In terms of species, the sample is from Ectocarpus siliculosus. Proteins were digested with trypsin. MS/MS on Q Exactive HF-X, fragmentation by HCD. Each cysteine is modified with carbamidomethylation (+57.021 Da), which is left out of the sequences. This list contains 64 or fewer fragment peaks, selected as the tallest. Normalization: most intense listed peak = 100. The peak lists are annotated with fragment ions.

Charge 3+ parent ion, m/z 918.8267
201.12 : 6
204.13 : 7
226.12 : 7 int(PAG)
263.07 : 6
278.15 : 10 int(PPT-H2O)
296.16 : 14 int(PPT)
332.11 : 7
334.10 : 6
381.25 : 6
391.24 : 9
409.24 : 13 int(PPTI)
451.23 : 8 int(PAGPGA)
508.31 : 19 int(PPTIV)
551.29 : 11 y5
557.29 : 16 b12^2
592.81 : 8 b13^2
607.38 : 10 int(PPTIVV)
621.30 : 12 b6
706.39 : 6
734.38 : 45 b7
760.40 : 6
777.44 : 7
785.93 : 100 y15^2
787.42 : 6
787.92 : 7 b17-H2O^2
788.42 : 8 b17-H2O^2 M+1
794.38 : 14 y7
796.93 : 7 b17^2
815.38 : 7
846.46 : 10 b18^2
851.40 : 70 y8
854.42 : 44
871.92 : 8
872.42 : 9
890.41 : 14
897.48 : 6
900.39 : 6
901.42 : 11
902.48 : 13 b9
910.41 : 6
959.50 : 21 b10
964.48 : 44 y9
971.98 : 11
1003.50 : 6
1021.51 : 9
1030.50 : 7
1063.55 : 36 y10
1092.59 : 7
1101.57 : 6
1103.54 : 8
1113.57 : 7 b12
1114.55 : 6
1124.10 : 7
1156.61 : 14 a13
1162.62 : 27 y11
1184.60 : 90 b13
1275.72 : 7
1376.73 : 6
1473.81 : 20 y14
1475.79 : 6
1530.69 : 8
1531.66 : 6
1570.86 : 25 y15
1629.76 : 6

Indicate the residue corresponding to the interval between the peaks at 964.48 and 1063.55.
Difference 99.07, in line with valine (V) (residue mass 99.07).

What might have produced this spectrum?
SGPLHELPAGPGAPPTIVVLGNEGYGVR (confidence 99%)

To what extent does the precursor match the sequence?
Using the theoretical m/z of 918.8240, one obtains an error of +3.0 ppm.

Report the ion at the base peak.
The peak at m/z 785.93 belongs to y15^2, i.e. the last 15 residues (PPTIVVLGNEGYGVR), charge 2+.

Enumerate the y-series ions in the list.
y5, y7, y8, y9, y10, y11, y14 and y15.

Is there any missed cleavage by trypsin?
No missed cleavages.